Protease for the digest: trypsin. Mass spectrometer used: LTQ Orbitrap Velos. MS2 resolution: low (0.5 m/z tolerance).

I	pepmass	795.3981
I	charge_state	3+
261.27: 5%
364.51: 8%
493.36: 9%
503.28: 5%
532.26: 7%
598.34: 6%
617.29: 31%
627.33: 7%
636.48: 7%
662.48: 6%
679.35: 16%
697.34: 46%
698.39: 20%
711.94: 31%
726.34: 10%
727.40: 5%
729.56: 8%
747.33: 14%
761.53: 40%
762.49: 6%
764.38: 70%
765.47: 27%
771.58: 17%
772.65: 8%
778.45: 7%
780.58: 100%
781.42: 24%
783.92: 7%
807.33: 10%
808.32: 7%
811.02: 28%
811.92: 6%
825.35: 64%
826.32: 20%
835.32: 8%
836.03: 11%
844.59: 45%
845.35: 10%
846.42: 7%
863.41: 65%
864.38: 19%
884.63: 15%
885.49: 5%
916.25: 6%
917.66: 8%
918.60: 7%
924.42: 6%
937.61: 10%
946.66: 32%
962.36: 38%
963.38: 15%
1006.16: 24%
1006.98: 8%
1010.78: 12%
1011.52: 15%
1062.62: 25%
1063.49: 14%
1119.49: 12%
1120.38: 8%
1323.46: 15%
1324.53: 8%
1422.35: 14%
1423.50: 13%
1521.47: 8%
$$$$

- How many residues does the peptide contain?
  21 residues long.

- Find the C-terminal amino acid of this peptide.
  Lysine, symbol K.

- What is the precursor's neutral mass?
  2383.172 Da, found by subtracting 1.00728 from the m/z and multiplying the difference by 3.

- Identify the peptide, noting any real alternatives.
  SYIEGFQPSQADVVVFNELNK (confidence 99%)

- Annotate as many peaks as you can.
  y2+ 261.27 | y4+ 503.28 | b5-H2O+ 532.26 | y5+ 617.29 | b12++ 662.48 | b6-H2O+ or y12-H2O++ 679.35 | b6+ 697.34 | b6+ iso1 698.39 | b13++ 711.94 | y6-NH3+ 747.33 | b14++ 761.53 | y6+ 764.38 | y6+ iso1 765.47 | y14-H2O++ 771.58 | y14++ 780.58 | b7-H2O+ 807.33 | b15++ 811.02 | b7+ 825.35 | b7+ iso1 826.32 | y15-H2O++ 835.32 | y15++ 844.59 | y7+ 863.41 | y7+ iso1 864.38 | b16++ 884.63 | y17-H2O++ 937.61 | y17++ 946.66 | y8+ 962.36 | y8+ iso1 963.38 | b18++ 1006.16 | y18++ 1010.78 | b19++ 1062.62 | b20++ or b10-H2O+ 1119.49 | b12+ 1323.46 | b12+ iso1 1324.53

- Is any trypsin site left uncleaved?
  The peptide contains none.

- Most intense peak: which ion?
  m/z 780.58 represents y14++, namely the last 14 residues (PSQADVVVFNELNK), charge 2+.